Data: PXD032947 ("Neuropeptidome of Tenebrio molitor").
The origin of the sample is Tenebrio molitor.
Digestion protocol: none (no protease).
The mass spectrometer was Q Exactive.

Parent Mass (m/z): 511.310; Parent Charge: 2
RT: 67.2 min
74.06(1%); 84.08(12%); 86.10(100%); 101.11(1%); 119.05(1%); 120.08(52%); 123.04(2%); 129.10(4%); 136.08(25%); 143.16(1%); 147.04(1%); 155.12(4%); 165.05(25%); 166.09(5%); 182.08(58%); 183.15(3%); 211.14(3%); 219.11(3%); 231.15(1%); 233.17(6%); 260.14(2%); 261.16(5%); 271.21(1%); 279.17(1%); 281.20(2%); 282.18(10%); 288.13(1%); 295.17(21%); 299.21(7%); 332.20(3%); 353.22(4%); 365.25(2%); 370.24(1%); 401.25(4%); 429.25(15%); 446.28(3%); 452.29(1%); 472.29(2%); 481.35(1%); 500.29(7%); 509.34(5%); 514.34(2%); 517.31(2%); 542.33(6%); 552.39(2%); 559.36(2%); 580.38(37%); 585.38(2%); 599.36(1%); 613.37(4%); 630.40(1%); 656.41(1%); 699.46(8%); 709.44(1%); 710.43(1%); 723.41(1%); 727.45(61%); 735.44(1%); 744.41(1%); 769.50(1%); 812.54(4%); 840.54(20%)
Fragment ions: y1 +Y = 182.08; y2 +L = 295.17; y6 = 723.41; b3 +KVA = 299.21; b5 +PI = 509.34; b6 +A = 580.38; b7 +F = 727.45; b8 +L = 840.54; b2-17 = 211.14; b3-18 = 281.20; b3-17 = 282.18; b7-18 = 709.44; a1 = 101.11; a3 = 271.21; a5 = 481.35; a6 = 552.39; a7 = 699.46; a8 = 812.54; int AF = 219.11; int FL-28 = 233.17; int FL = 261.16; int IAF = 332.20; int APIA = 353.22; int PIAF = 429.25; int PIAFL = 542.33; Imm-K-17 = 84.08; Imm-L/I = 86.10; Imm-F = 120.08; Imm-Y = 136.08
Peptide call: KVAPIAFLY 99%
Modified residues: none | Elemental formula: C52H80N10O11 | Theoretical neutral mass: 1020.6008 Da | Bonds covered: 5 of 8 | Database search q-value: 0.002 | Neutral mass: 1020.605 Da